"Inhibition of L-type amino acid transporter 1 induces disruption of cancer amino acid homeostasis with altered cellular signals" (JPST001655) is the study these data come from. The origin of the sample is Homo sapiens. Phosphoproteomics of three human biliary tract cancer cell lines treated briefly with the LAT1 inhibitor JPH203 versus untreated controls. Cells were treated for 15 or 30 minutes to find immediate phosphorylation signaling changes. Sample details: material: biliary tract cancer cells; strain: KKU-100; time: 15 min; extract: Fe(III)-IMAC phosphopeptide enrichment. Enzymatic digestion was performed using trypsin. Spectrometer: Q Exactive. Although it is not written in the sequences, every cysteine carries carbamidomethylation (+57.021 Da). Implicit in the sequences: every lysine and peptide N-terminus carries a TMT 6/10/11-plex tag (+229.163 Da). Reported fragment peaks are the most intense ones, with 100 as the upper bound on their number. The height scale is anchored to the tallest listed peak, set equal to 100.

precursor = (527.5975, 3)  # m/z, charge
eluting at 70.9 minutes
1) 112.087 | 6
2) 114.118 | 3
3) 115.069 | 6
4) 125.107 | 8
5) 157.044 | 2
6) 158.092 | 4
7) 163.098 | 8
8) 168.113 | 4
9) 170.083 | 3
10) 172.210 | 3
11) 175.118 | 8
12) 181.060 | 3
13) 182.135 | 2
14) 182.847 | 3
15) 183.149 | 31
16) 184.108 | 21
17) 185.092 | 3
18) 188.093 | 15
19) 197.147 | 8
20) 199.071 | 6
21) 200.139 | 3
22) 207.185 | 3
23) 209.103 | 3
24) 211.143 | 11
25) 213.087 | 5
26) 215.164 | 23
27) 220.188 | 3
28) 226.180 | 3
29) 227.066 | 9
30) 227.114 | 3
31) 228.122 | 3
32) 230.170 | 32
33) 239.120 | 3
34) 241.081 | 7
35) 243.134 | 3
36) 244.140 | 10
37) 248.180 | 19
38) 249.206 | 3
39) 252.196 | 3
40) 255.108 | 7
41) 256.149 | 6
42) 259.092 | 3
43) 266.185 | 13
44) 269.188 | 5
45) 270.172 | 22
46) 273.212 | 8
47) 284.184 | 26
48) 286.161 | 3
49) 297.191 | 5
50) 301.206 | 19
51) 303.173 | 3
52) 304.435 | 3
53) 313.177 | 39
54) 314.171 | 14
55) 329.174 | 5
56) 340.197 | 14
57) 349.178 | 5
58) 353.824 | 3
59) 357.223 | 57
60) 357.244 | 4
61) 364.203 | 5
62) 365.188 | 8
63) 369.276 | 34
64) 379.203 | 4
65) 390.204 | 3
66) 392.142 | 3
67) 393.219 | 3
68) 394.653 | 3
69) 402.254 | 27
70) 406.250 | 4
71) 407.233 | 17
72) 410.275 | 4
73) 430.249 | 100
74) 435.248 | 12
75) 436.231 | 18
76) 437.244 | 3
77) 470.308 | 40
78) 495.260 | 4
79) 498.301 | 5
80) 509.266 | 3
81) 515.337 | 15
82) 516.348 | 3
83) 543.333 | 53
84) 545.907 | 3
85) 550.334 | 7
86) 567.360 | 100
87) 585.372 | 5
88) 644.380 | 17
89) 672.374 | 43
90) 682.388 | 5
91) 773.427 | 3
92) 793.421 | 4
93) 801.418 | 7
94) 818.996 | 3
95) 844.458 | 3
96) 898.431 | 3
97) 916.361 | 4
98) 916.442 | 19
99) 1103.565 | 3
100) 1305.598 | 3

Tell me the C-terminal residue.
Arginine (R).

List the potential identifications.
AELEEDPILS[+79.9663]R (99%)

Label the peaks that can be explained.
175.118 (y_1), 301.206 (b_1), 430.249 (b_2), 543.333 (b_3), 672.374 (b_4), 801.418 (b_5), 916.442 (b_6), 158.092 (y_1-17), 244.140 (y_2-98), 357.223 (y_3-98), 470.308 (y_4-98), 567.360 (y_5-98), 284.184 (y_5-98^2+), 682.388 (y_6-98), 898.431 (b_6-18), 273.212 (a_1), 402.254 (a_2), 515.337 (a_3), 644.380 (a_4), 773.427 (a_5), 183.149 (internal-PI-28), 185.092 (internal-DP-28), 211.143 (internal-PI), 213.087 (internal-DP), 241.081 (internal-EE-18), 243.134 (internal-EL), 259.092 (internal-EE), 112.087 (imm. R-17), 230.170 (intact tag)

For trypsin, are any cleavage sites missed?
None.

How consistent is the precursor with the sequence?
The theoretical value, m/z 527.5972, yields a relative error of +0.6 ppm.